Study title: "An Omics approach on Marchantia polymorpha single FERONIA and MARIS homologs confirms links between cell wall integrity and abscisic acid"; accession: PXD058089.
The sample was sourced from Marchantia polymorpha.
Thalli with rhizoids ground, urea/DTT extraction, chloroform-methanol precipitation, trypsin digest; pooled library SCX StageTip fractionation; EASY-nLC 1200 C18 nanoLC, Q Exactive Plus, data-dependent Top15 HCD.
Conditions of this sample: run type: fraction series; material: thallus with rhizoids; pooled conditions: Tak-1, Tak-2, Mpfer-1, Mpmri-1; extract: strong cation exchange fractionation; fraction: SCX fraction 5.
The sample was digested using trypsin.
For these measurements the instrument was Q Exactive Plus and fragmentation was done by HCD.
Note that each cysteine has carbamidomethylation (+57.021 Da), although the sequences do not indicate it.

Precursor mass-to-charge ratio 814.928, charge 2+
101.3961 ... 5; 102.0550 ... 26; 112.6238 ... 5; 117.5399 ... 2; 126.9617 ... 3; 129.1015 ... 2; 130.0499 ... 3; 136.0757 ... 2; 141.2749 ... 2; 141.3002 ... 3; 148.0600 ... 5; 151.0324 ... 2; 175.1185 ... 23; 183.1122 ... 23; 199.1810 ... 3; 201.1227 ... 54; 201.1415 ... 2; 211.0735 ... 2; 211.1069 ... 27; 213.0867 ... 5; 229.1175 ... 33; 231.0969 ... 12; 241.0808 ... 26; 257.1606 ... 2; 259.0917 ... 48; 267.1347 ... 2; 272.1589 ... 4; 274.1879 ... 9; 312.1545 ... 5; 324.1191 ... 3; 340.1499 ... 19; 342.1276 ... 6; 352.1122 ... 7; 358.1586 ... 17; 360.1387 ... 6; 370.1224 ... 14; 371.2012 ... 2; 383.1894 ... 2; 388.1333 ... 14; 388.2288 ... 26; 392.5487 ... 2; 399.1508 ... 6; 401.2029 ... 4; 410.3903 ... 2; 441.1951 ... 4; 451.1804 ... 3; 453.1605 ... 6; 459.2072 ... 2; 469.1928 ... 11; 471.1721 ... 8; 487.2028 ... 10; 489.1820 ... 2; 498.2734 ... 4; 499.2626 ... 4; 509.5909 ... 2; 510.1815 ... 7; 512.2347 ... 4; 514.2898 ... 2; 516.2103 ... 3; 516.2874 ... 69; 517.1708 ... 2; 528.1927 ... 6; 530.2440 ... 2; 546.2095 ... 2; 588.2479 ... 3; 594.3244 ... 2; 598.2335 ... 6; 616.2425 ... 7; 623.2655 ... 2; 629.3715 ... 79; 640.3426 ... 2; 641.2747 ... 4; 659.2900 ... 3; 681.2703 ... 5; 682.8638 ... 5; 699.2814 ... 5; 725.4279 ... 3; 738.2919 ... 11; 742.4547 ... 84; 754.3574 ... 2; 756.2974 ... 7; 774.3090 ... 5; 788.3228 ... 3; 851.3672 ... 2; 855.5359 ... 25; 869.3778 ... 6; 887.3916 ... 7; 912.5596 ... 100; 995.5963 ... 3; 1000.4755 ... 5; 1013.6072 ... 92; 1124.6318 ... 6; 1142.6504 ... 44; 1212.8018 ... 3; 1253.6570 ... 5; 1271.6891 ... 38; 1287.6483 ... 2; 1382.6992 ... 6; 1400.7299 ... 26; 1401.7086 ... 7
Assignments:
y1 +R: 175.12
y2 +V: 274.19
y3 +N: 388.23
y4 +Q: 516.29
y5 +I: 629.37
y6 +L: 742.45
y7 +L: 855.54
y8 +G: 912.56
y9 +T: 1013.61
y10 +E: 1142.65
y11 +E: 1271.69
y12 +E: 1400.73
b2 +EV: 229.12
b3 +E: 358.16
b4 +E: 487.20
b5 +E: 616.24
b7 +TG: 774.31
b8 +L: 887.39
b9 +L: 1000.48
y2-NH3: 257.16
y3-NH3: 371.20
y4-H2O: 498.27
y4-NH3: 499.26
y6-NH3: 725.43
y9-H2O: 995.60
y10-H2O: 1124.63
b2-H2O: 211.11
b3-H2O: 340.15
b4-H2O: 469.19
b5-H2O: 598.23
b6-H2O: 699.28
b7-H2O: 756.30
b8-H2O: 869.38
a1: 102.06
a2: 201.12
a4: 459.21
a5: 588.25
ET-H2O internal: 213.09
ET internal: 231.10
EE-H2O internal: 241.08
EE internal: 259.09
TGL internal: 272.16
EET-H2O internal: 342.13
EET internal: 360.14
EEE-H2O internal: 370.12
EEE internal: 388.13
ETGL internal: 401.20
EEET internal: 489.18
First choice: EVEEETGLLIQNVR
Probability: 99%
Formula: C69H117N19O26
Monoisotopic mass: 1627.8417 Da
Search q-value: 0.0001
Protein: Nudix hydrolase domain-containing protein (AXG93_1617s1230, A0A176W6P6)